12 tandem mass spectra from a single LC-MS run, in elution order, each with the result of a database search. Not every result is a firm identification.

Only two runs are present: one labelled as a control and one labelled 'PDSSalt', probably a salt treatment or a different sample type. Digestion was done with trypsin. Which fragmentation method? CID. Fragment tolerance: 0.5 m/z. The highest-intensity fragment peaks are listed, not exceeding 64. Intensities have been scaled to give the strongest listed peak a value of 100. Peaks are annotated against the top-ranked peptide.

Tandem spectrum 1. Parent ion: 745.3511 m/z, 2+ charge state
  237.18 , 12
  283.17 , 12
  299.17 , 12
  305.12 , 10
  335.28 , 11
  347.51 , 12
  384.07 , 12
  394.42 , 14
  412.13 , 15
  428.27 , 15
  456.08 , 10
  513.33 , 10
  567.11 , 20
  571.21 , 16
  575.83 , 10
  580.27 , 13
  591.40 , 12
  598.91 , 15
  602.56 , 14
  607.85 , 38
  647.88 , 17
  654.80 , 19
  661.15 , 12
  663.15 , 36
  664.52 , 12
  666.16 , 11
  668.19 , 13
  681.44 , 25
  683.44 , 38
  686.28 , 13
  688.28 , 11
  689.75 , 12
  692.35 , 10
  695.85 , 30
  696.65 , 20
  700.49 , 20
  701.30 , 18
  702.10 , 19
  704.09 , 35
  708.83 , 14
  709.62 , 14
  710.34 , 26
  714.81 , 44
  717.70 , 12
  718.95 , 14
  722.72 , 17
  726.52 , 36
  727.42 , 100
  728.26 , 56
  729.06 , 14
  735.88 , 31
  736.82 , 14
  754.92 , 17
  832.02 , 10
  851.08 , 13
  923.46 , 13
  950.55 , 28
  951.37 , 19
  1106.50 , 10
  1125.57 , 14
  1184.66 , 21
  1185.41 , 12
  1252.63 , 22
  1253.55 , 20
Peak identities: no ion series assigned
Peptide candidates: unassigned

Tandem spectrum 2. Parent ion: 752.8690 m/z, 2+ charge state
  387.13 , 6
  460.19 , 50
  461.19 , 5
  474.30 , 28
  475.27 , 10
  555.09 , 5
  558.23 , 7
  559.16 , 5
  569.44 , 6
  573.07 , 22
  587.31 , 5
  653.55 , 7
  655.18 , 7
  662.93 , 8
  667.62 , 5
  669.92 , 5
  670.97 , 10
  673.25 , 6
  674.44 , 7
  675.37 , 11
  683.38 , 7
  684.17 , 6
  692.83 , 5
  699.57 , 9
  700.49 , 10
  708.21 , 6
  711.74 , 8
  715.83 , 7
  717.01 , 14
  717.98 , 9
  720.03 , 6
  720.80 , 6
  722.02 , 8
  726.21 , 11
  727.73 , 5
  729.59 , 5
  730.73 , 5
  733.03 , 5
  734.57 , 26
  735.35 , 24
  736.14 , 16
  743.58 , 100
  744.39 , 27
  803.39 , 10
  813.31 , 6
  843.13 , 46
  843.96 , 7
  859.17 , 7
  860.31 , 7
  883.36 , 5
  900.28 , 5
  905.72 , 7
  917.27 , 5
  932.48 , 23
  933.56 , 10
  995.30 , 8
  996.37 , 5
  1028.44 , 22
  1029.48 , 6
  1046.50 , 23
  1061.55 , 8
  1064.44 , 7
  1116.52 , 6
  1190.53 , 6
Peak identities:
743.58 parent-18^2
474.30 y4
932.48 y8
475.27 y4 iso1
933.56 y8 iso1
803.39 y7
1061.55 y9
674.44 y6
683.38 b6-18
387.13 y3
569.44 y5-18
813.31 b7-17
1190.53 y10
587.31 y5
917.27 b8
900.28 b8-17
555.09 b5-17
Peptide candidates:
1. QGQEEEESISIVR at M+1	almost certain, 99%
Bonds covered: 8 of 12 | Residues the ladder does not order: Q1-Q3, I11-R13

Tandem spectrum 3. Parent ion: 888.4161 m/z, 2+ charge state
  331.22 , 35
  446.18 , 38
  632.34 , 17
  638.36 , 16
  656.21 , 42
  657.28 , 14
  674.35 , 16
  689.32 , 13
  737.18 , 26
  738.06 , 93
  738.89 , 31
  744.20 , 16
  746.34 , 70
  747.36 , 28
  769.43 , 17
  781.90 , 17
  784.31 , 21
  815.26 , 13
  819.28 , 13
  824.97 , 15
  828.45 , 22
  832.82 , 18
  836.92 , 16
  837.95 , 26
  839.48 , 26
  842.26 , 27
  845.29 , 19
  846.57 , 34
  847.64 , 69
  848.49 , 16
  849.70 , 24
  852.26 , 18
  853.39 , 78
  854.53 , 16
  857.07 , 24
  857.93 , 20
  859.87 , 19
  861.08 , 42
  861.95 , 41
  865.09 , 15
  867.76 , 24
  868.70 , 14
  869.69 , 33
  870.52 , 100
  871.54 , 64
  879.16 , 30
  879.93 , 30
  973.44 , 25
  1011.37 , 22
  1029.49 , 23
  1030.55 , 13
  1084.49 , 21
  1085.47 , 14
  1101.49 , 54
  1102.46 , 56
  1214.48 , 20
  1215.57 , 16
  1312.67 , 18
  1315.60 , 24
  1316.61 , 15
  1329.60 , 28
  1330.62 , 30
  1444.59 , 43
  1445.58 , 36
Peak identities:
746.34 y6
1101.49 y9
1444.59 b13
656.21 b7-18
446.18 y4
1445.58 b13 iso1
331.22 y3
879.16 parent-18^2
747.36 y6 iso1
1329.60 b12
973.44 y8
1315.60 y11
1029.49 b10
1011.37 b10-18
828.45 y7-17
784.31 b8-18
1084.49 y9-17
1214.48 y10
845.29 y7
632.34 y5
674.35 b7
1215.57 y10 iso1
1316.61 y11 iso1
657.28 b7-18 iso1
1085.47 y9-17 iso1
1030.55 b10 iso1
Peptide candidates:
1. GSEDATIQQVNWDPSK at M+1	almost certain, 99%
Bonds covered: 9 of 15 | Residues the ladder does not order: G1-A5, P14-K16

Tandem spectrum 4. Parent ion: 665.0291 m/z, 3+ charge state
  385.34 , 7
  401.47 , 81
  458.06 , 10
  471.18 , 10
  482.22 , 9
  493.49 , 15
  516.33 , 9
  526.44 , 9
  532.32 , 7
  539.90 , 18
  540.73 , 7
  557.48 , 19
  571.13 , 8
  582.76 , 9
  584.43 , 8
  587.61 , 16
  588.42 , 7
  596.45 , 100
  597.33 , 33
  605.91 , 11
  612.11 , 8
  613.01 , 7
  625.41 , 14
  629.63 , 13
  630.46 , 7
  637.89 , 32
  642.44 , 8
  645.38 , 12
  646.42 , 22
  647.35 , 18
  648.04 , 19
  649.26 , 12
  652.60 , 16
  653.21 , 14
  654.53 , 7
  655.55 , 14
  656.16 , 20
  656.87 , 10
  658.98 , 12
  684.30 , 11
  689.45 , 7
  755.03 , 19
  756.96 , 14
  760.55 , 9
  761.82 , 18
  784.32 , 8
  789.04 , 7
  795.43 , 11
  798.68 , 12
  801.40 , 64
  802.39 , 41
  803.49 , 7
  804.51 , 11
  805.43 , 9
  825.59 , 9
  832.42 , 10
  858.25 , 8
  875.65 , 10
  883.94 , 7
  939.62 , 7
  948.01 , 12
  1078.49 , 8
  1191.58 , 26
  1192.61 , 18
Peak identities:
596.45 b12^2
401.47 y7^2
801.40 y7
802.39 y7 iso1
1191.58 b12
755.03 b15^2
1192.61 b12 iso1
539.90 b11^2
625.41 b6
658.98 parent-18^3
795.43 b16-18^2
804.51 b16^2
684.30 y13^2
832.42 b9-18
482.22 b10^2
784.32 y7-17
1078.49 b11
385.34 y3
Peptide candidates:
1. GAHPYVPAGLDLPGYVPLR at M+1	highly likely, 90%
Bonds covered: 6 of 18 | Residues the ladder does not order: G1-V6, P7-L10, P13-Y15, P17-R19

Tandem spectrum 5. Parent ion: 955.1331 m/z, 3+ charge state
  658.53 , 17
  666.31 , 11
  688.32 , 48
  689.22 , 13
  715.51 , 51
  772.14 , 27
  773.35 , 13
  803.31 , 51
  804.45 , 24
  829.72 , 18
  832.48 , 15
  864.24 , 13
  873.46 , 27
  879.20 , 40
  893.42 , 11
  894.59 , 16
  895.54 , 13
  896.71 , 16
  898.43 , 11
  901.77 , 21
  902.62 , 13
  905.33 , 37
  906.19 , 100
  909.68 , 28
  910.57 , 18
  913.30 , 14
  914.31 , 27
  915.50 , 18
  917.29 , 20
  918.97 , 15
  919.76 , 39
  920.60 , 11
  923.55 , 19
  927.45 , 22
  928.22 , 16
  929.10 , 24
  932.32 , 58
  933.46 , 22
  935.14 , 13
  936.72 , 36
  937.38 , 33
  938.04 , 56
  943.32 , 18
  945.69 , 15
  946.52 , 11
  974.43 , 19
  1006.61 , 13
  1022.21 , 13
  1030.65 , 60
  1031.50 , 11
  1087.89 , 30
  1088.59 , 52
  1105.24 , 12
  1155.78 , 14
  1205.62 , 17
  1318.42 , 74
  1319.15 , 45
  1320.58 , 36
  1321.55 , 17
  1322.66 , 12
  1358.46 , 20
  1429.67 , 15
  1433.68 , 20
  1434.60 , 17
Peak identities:
1318.42 y23^2
1030.65 b18^2
932.32 y8
803.31 y7
715.51 b13^2
688.32 y6
879.20 y23^3
1320.58 y11
1087.89 b19^2
909.68 b16^2
772.14 b14^2
804.45 y7 iso1
933.46 y8 iso1
1358.46 b24^2
1433.68 y12
917.29 y24^3
829.72 b15^2
1321.55 y11 iso1
1205.62 y10
1434.60 y12 iso1
1429.67 b13
1155.78 y20^2
689.22 y6 iso1
Peptide candidates:
1. INPDIAEQHQLAVIDC(cam)LEDPDDTLK at M+1	highly likely, 90%
Bonds covered: 11 of 24 | Residues the ladder does not order: P3-I5, A6-V13, P20-L24

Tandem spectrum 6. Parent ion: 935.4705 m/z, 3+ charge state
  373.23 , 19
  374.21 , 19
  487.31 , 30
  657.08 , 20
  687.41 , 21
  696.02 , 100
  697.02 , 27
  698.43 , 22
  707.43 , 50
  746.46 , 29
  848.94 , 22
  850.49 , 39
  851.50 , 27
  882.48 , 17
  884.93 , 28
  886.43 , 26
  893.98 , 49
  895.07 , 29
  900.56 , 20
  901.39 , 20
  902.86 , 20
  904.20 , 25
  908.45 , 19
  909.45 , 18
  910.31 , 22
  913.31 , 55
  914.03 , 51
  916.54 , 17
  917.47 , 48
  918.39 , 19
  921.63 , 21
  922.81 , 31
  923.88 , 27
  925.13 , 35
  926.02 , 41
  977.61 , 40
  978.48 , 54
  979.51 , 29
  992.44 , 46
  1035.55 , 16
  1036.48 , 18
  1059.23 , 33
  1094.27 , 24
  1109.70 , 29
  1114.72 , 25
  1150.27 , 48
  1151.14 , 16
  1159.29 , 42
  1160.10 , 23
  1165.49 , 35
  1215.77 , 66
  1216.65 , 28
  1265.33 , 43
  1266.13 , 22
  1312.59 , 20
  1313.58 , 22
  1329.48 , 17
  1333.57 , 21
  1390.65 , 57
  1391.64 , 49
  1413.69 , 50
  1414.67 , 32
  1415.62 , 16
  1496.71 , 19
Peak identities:
696.02 y13^2
1215.77 b23^2
1390.65 y13
913.31 b17^2
978.48 y9
1413.69 b13
707.43 b13^2
1391.64 y13 iso1
1265.33 b24^2
1159.29 b22^2
977.61 b19^2
850.49 y7
1165.49 b11
1059.23 b20^2
1414.67 b13 iso1
487.31 y4
979.51 y9 iso1
746.46 y14^2
1109.70 b21^2
884.93 y16^2
851.50 y7 iso1
698.43 b13-18^2
848.94 b16^2
687.41 y6
921.63 y8
1312.59 b12
657.08 b12^2
908.45 b8
374.21 y3
1036.48 b10
1329.48 b25^2
Peptide candidates:
1. VLGWEVSHGAEFTPDAEGAYTVIVQK at M+1	almost certain, 99%
Bonds covered: 15 of 25 | Residues the ladder does not order: V1-H8, G9-A10, P14-A16

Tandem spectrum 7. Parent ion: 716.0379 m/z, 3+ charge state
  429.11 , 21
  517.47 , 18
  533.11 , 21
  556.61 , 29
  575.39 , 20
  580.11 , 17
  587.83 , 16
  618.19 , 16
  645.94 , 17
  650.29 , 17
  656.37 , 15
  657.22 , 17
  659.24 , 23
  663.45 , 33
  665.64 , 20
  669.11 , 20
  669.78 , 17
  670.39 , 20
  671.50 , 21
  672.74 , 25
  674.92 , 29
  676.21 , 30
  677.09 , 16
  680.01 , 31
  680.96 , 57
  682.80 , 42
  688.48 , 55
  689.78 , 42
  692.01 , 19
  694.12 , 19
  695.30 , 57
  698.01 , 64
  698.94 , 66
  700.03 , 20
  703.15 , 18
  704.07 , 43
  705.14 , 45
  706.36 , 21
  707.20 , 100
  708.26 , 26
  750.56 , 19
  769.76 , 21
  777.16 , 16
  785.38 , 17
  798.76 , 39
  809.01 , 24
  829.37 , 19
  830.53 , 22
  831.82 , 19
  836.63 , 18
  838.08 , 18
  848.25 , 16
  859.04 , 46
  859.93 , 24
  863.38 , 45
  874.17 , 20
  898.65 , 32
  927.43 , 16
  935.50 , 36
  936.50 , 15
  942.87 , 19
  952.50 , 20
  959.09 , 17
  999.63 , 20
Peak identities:
707.20 b13^2
698.01 b13-18^2
859.04 y16^2
935.50 y9 or b18^2
556.61 b10^2
575.39 y5
750.56 b14^2
848.25 y8
Peptide candidates:
1. IESVPEFPLVVSDSAEGIEK at M+1	about even, 60%

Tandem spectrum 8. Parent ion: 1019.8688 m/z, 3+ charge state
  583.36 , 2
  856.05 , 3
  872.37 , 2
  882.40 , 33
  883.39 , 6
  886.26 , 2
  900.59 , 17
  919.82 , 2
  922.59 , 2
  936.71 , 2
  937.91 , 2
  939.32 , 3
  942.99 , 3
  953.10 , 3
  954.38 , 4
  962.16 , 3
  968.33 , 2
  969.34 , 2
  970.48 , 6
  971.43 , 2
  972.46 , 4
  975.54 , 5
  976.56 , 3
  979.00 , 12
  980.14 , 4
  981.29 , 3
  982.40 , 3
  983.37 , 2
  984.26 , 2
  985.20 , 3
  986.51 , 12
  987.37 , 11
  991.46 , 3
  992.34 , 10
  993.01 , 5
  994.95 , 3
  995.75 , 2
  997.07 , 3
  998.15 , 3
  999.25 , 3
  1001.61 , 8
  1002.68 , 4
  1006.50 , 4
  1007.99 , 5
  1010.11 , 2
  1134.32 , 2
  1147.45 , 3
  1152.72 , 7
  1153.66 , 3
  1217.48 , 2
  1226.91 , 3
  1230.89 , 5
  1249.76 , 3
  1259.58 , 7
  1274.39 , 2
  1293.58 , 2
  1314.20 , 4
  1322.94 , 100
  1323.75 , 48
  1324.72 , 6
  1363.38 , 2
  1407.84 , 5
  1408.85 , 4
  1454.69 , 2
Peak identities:
1322.94 y27^2
1152.72 y23^2
1407.84 y29^2
1230.89 y25^2
1274.39 y26^2
Peptide candidates:
1. EIGLPSGVLNIVTGLGNEAGAPLSSHPDVDK at M+1	highly likely, 90%
Bonds covered: 5 of 30 | Residues the ladder does not order: E1-I2, G3-L4, G7-V8, L9-K31

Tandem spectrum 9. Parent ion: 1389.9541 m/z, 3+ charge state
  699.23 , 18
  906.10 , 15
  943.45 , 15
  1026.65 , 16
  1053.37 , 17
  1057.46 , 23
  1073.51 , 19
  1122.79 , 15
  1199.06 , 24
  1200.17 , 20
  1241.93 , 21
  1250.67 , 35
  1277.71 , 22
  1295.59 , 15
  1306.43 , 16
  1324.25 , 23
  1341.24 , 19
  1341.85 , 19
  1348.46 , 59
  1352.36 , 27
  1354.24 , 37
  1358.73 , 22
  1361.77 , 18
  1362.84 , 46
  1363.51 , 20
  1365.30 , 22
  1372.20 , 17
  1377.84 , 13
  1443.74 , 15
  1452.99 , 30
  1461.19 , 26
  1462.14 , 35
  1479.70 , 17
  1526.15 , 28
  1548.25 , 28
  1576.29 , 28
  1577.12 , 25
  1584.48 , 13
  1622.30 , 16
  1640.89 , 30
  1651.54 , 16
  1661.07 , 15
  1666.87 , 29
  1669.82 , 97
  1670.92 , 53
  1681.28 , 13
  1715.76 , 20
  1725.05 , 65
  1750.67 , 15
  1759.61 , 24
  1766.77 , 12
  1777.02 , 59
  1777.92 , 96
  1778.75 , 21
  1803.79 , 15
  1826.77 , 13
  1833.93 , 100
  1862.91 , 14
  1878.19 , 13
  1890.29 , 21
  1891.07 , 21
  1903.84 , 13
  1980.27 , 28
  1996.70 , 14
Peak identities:
1777.02 y30^2
1640.89 y27^2
1666.87 y14
1526.15 y25^2
1576.29 y26^2
1461.19 y24^2
1199.06 y20^2
1890.29 y32^2
1073.51 y9
1803.79 y15
1826.77 b31^2
Peptide candidates:
1. MQELLSQGETEEFFTSYDEVHESFDDMGLQENLLR at M+1	highly likely, 90%
Bonds covered: 11 of 34 | Residues the ladder does not order: M1-E3, S6-G8, E12-T15, S16-V20, E22-D26, M27-E31, N32-R35

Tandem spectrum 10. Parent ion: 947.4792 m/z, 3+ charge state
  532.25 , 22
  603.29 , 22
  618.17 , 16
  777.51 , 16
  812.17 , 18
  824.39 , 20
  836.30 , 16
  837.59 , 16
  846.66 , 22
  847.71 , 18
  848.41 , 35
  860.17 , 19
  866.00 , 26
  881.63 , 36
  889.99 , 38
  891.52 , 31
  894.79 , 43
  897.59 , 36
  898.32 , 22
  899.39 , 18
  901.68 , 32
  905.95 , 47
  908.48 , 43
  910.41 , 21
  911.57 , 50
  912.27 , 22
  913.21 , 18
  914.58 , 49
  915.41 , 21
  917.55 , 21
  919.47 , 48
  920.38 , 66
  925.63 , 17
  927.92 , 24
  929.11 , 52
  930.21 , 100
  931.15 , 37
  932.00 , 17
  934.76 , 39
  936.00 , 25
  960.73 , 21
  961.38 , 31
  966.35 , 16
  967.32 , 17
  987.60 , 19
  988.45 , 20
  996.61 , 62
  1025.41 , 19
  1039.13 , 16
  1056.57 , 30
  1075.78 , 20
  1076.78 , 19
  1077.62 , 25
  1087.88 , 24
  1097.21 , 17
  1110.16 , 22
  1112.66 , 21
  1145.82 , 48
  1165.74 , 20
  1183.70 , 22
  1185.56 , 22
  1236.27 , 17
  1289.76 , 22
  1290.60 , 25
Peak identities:
996.61 y21^2
919.47 b9
1145.82 b23-18^2 or y24^2
848.41 b8 or y17^2
961.38 y20^2
532.25 y6
603.29 y7
1289.76 b27^2
1110.16 b22-18^2
1075.78 b21^2
777.51 b7
837.59 y9
Peptide candidates:
1. GYTVQDLAAPGAFEGIDIALFSAGGGVSR at M+1	about even, 60%

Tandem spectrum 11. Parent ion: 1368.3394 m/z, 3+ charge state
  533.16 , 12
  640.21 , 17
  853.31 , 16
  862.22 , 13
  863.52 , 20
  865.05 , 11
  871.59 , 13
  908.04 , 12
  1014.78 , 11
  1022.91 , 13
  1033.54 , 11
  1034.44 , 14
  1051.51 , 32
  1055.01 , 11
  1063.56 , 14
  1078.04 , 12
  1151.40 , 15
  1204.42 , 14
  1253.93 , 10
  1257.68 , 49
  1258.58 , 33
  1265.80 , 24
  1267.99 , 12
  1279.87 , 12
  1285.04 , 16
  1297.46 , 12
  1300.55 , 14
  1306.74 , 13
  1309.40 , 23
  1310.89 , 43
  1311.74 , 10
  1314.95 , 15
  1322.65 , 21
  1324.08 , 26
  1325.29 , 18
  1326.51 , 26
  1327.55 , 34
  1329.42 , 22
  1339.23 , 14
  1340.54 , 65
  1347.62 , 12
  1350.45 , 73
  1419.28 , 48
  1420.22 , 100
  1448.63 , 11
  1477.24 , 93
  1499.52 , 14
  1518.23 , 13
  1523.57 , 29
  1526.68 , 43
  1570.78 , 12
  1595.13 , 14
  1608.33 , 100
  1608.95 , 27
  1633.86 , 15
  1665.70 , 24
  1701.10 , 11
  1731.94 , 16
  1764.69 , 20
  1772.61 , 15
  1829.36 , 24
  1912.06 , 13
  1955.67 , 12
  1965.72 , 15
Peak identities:
1350.45 b25-18^2
1257.68 y24^2
1419.28 y27^2
1526.68 y29^2
1051.51 b9
1608.95 b30-18^2
1265.80 b11
1829.36 b34^2 or y34^2
863.52 y16^2
640.21 y6
1731.94 b32^2
1772.61 y33^2
1034.44 b9-17
1022.91 y19^2
1955.67 b37-18^2
1570.78 b14-18
1033.54 b9-18
Peptide candidates:
1. NPAYLDTLYVDPLIGPDTVSTMPDQALDAFIDHGTVAR at M+1	about even, 45%
2. NPAYLDTLYVDPLIGPDTVSTMPDQ(deam)ALDAFIDHGTVAR	less likely, 15%
The 1 Da shift has two readings: isotope or deamidation.

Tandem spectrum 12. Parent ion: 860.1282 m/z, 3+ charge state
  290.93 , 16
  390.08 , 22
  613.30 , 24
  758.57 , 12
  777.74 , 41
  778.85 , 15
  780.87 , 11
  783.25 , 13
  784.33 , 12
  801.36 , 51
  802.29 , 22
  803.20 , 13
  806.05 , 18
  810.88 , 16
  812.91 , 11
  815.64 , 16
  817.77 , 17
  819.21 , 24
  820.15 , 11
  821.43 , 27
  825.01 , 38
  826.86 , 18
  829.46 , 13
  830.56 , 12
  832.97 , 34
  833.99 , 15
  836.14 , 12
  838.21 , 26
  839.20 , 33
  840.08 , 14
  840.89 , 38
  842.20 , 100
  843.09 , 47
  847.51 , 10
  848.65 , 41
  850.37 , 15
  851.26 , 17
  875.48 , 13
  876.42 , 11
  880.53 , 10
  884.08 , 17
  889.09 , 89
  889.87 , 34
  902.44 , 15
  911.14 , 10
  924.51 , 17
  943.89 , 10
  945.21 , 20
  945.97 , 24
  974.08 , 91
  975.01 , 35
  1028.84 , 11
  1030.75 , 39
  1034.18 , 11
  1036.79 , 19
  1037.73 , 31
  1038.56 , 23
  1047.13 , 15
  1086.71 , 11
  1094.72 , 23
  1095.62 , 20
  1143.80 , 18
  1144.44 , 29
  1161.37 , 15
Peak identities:
974.08 y19^2
889.09 y17^2
801.36 b8
1030.75 y20^2
1037.73 b20^2
945.97 y18^2
613.30 b6-18
1094.72 b21^2
390.08 y4
290.93 y3
902.44 b9
783.25 b8-18
875.48 y8
Peptide candidates:
1. GTVMELGITPIVTSGM(ox)VMQLLVGSK at M+1	highly likely, 90%
Bonds covered: 9 of 24 | Residues the ladder does not order: G1-E5, P10-V17, M18-L20, G23-K25